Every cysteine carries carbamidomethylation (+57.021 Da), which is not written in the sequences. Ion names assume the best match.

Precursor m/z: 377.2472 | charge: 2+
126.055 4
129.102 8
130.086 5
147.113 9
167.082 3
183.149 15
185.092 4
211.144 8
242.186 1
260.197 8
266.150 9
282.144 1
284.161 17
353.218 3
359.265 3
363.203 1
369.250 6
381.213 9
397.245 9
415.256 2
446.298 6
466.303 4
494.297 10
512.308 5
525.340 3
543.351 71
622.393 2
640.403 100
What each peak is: 147.11 y1 | 260.20 y2 | 359.27 y3 | 446.30 y4 | 543.35 y5 | 640.40 y6 | 211.14 b2 | 494.30 b5 | 129.10 y1-H2O | 130.09 y1-NH3 | 242.19 y2-H2O | 525.34 y5-H2O | 622.39 y6-H2O | 183.15 a2 | 466.30 a5 | 167.08 int(PS-H2O) | 185.09 int(PS) | 266.15 int(PSV-H2O) | 282.14 int(PPS) | 284.16 int(PSV) | 381.21 int(PPSV) | 397.25 int(PSVL)
Ranked matches: {"IPPSVLK": "near certain, 99%"}
Elemental formula: C36H64N8O9
Calculated mass: 752.4796 Da
Mass error: +0.3 ppm
Explained intensity: 94%
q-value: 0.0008
Protein: Acetyl-CoA carboxylase, putative (Tb08.10K10.720, Q57YR7)
Residues: 1467-1473
Measured neutral mass: 752.480 Da
Order taken from the database: none

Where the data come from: The sample was sourced from Trypanosoma brucei. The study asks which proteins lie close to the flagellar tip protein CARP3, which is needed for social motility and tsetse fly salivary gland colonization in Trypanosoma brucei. The sample: material: cells; time: bloodstream form. Protein digestion was performed with trypsin. Mass spectrometer: Q Exactive. Processing: isotope clusters collapsed and converted to charge 1; other peaks left as measured.